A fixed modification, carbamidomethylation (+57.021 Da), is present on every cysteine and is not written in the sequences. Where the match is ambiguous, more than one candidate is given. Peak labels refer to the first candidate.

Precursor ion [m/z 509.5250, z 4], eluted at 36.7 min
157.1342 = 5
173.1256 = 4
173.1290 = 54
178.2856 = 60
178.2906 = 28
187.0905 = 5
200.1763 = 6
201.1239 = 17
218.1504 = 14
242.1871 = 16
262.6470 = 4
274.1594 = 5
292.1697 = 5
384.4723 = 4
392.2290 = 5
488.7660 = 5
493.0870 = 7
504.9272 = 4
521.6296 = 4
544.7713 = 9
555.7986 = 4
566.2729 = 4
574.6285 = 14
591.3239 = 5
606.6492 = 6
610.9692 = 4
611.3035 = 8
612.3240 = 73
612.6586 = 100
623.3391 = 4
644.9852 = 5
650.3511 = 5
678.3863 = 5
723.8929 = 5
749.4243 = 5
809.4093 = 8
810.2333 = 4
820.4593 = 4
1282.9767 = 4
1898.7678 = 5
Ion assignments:
ion	m/z
y2+ +AK	218.15
y6+	678.39
y7+ +A	749.42
y8+ +A	820.46
y13++	723.89
y15+++ +M[Oxidation]Q	574.63
y16+++ +I	612.32
b2+ +SL	201.12
b16+++	606.65
a2+	173.13
y16+++ iso1	612.66
Rank 1: SLIM[Oxidation]QYKPTHAAVVFDAK
Estimated confidence: 90%
Theoretical neutral mass: 2034.0608 Da; Precursor mass error: +4.9 ppm; Cleavages seen: 7 of 17; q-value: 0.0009; Protein match: DNA polymerase I (polA, P00582); Neutral mass: 2034.071 Da; Residues the ladder does not order: S1-L2, M4-Q5, Y6-H10, V13-D16, A17-K18

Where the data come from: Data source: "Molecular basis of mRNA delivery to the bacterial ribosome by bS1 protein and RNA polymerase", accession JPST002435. The biological source of the sample is Escherichia coli. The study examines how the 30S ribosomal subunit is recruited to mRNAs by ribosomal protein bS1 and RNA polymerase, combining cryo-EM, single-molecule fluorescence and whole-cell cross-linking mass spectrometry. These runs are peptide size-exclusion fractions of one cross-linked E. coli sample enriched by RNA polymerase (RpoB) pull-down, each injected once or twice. The sample: fraction: peptide SEC fraction 8. Digested with trypsin. The mass spectrometer used was Orbitrap Fusion Lumos, with HCD as the fragmentation method.